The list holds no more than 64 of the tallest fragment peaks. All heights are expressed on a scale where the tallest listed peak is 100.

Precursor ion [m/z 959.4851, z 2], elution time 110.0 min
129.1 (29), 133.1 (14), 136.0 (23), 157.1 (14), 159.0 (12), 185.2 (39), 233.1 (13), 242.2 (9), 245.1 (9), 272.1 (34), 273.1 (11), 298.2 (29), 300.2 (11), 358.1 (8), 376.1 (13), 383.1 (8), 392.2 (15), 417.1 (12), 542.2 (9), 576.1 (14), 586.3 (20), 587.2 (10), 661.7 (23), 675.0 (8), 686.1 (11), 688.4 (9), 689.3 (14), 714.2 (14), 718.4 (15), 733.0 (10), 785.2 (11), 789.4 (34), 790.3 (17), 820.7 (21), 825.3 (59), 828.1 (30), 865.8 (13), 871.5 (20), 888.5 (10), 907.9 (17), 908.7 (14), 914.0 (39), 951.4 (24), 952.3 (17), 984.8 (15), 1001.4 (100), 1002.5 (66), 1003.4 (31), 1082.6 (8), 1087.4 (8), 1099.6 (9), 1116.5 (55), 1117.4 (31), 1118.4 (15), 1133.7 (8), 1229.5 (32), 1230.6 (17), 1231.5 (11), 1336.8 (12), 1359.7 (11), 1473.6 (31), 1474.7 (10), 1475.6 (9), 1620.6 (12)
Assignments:
272.1 y_2 +PR
718.4 y_6
789.4 y_7 +A
1001.4 y_9 +PD
1116.5 y_10 +D
1229.5 y_11 +I
1473.6 y_13 +DE
1620.6 y_14 +F
185.2 b_2 +LA
298.2 b_3 +L
689.3 b_6 +FDE
383.1 y_3-18
542.2 b_5-18
157.1 a_2 or y_1-18
790.3 y_7 isotope
1002.5 y_9 isotope
1117.4 y_10 isotope
1230.6 y_11 isotope
1474.7 y_13 isotope
Hits:
1) LALFDEIDPDAGLFEPR (0.99)
Modifications: none
Chemical formula: C88H132N20O28
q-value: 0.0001
Observed mass: 1916.956 Da
Residues the ladder does not order: L1-A2, D5-E6, P9-D10, G12-E15, P16-R17

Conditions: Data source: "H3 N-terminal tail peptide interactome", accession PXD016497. Species sampled: Xenopus laevis. The study asks why the histone variant H3.3, and in particular its serine 31, is required for Xenopus gastrulation. Biotinylated H3.3 N-terminal tail peptides (wild type, S31A, phospho-mimic S31D) were used as baits in pull-downs from interphase or mitotic Xenopus egg extracts to identify proteins attracted or repelled by the S31 change. Experimental condition: material: egg extract; extract: biotinylated H3.3 N-terminal tail peptide pull-down, streptavidin beads. The proteins were cleaved with trypsin. Measured on Orbitrap Fusion (HCD). The fragment scans are low resolution (about ±0.5 m/z).